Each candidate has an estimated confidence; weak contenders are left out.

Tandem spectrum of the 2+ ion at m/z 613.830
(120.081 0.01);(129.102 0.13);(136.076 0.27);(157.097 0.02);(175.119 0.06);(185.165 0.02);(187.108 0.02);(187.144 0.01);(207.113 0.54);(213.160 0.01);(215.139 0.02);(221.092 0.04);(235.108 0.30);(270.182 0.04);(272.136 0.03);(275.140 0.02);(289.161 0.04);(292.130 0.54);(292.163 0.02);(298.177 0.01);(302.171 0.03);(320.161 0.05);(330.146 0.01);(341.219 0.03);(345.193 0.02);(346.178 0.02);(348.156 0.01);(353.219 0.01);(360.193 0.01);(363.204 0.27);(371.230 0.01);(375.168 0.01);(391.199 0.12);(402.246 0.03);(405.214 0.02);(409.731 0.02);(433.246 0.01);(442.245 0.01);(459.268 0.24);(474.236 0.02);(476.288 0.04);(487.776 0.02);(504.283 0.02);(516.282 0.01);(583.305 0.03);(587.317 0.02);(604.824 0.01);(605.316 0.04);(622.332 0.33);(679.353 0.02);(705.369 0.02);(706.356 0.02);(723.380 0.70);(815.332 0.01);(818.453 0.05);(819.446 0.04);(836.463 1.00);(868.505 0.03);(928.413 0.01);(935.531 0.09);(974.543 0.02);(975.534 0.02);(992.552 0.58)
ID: AYGVLTYGLNR
Confidence in the match: near certain
Not ruled out: none in contention
Elemental formula: C56H87N15O16 | Calculated monoisotopic mass: 1225.6455 Da | Bonds covered: 9 of 10 | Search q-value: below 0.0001 | Protein match: Granzyme F (Gzmf, P08883) | Protein's organism: Mus musculus
Peak annotations:
mz,ion
129.102,int GV-CO
136.076,imm(Y)
157.097,int GV
175.119,y1
185.165,int VL-CO
187.144,int LT-CO
207.113,a2
213.160,int VL
215.139,int LT
221.092,int YG
235.108,b2
270.182,int GVL
272.136,y2-NH3
289.161,y2
292.130,b3
320.161,int YGV
363.204,a4
371.230,int GVLT
391.199,b4
402.246,y3
409.731,y7-H2O 2+
433.246,int YGVL
442.245,y4-NH3
459.268,y4
476.288,a5
487.776,y9-H2O 2+
504.283,b5
587.317,b6-H2O
604.824,precursor-H2O 2+
622.332,y5
705.369,y6-H2O
706.356,y6-NH3
723.380,y6
818.453,y7-H2O
819.446,y7-H2O isotope
836.463,y7
935.531,y8
974.543,y9-H2O
975.534,y9-NH3
992.552,y9

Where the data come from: Organism: Mus musculus. Protease for the digest: trypsin. The data come from Orbitrap Fusion.